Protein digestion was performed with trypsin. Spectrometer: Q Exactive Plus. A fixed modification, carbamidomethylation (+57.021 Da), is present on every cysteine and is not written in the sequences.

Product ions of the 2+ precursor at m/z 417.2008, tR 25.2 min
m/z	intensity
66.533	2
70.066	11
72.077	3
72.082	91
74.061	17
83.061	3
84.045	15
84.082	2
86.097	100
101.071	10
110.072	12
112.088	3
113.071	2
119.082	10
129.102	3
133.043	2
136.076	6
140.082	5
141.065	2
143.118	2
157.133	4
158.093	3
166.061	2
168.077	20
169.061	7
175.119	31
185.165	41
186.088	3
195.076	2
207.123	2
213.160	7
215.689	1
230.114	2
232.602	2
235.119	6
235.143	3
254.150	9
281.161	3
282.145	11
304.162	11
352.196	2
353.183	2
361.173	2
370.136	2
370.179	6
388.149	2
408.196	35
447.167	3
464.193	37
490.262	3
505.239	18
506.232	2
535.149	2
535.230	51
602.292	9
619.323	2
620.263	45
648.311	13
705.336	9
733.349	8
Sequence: QGLACER
Confidence: very high, 99%
Calculated monoisotopic mass: 832.3861 Da
Cleavages seen: 6 of 6
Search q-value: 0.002
Order not shown by the fragments: none
Interpreted peaks:
66.533	2	?
70.066	11	?
72.077	3	?
72.082	91	?
74.061	17	?
83.061	3	?
84.045	15	imm E-H2O
84.082	2	?
86.097	100	imm L/I
101.071	10	a1+
110.072	12	?
112.088	3	imm R-NH3
113.071	2	?
119.082	10	?
129.102	3	?
133.043	2	imm C(cam)
136.076	6	?
140.082	5	?
141.065	2	?
143.118	2	?
157.133	4	?
158.093	3	a2+
166.061	2	?
168.077	20	b2-H2O+
169.061	7	b2-NH3+
175.119	31	y1+
185.165	41	?
186.088	3	b2+
195.076	2	?
207.123	2	?
213.160	7	?
215.689	1	?
230.114	2	?
232.602	2	?
235.119	6	?
235.143	3	?
254.150	9	?
281.161	3	b3-H2O+
282.145	11	b3-NH3+
304.162	11	y2+
352.196	2	b4-H2O+
353.183	2	b4-NH3+
361.173	2	?
370.136	2	?
370.179	6	?
388.149	2	?
408.196	35	p-H2O++
447.167	3	y3-NH3+
464.193	37	y3+
490.262	3	?
505.239	18	?
506.232	2	?
535.149	2	?
535.230	51	y4+
602.292	9	?
619.323	2	?
620.263	45	?
648.311	13	y5+
705.336	9	y6+
733.349	8	?